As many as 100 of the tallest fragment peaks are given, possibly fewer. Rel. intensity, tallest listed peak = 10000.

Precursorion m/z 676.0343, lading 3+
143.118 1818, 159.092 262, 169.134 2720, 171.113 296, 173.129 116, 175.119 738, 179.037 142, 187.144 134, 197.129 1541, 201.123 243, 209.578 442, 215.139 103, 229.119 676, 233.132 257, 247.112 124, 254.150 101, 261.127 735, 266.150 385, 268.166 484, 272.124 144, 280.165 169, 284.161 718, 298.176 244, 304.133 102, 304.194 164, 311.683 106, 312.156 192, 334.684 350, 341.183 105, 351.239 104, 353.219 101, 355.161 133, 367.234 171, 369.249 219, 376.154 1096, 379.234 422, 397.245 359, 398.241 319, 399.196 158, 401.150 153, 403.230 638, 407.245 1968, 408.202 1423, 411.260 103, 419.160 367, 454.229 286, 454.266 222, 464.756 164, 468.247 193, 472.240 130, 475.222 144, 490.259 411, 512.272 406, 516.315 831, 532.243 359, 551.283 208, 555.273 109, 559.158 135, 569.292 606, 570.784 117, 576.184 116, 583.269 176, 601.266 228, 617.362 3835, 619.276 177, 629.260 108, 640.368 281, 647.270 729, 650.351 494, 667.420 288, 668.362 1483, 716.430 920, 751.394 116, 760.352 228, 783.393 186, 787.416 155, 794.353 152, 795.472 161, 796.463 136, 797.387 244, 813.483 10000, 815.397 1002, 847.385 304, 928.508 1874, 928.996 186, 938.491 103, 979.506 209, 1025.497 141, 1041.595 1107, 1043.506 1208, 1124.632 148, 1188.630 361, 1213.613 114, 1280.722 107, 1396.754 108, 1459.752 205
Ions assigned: 813.483 -> y7, 617.362 -> y5, 169.134 -> internal-PV-CO, 407.245 -> y7(2+), 928.508 -> y8, 143.118 -> a2, 197.129 -> internal-PV, 1041.595 -> y9, 376.154 -> internal-M[Oxidation]LD, 716.430 -> y6, 516.315 -> y4, 175.119 -> y1, 261.127 -> internal-M[Oxidation]L, 284.161 -> internal-PVS, 229.119 -> internal-LN[Deamidated], 403.230 -> y3, 569.292 -> internal-PVSLN[Deamidated]G, 268.166 -> b3, 512.272 -> internal-PVSLN[Deamidated], 266.150 -> internal-PVS-H2O, 419.160 -> internal-N[Deamidated]GVM[Oxidation], 1188.630 -> y10, 397.245 -> internal-IPVS, 398.241 -> y7-H2O(2+), 171.113 -> b2, 233.132 -> internal-M[Oxidation]L-CO, 298.176 -> internal-PVT, 201.123 -> internal-SL, 454.266 -> b5, 1459.752 -> y13, 312.156 -> internal-DPV, 367.234 -> b4, 280.165 -> internal-PVT-H2O, 464.756 -> y8(2+), 795.472 -> y7-H2O, 1124.632 -> y10-CH4SO, 475.222 -> internal-VM[Oxidation]LD, 272.124 -> internal-N[Deamidated]GV, 796.463 -> y7-NH3, 187.144 -> internal-TL-CO, 247.112 -> internal-VM[Oxidation], 173.129 -> internal-SL-CO, 1213.613 -> b12, 1280.722 -> y12-CH4SO, 215.139 -> internal-TL, 411.260 -> internal-PVTL, 304.133 -> internal-GVM[Oxidation]
Suggested sequence: GIPVSLN[Deamidated]GVM[Oxidation]LDPVTLVER 0.95
Modified residues: deamidation on N7 and oxidation on M10; Calculated mass: 2025.0816 Da; Source protein: Argininosuccinate synthase (argG, P77973); Position in protein: 227-245; Species: Synechocystis sp.; Neutral mass: 2025.081 Da

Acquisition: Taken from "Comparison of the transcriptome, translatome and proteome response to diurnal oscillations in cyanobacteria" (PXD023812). The material is from Synechocystis sp. PCC 6803 substr. GT-I. The sample: strain: PCC 6803 substrain GT-I; material: cells; medium: BG-11; setting: turbidostat photobioreactor, artificial day-night light regime, 7% CO2. Proteins were proteolysed with trypsin. Which instrument and fragmentation? Q Exactive HF and HCD.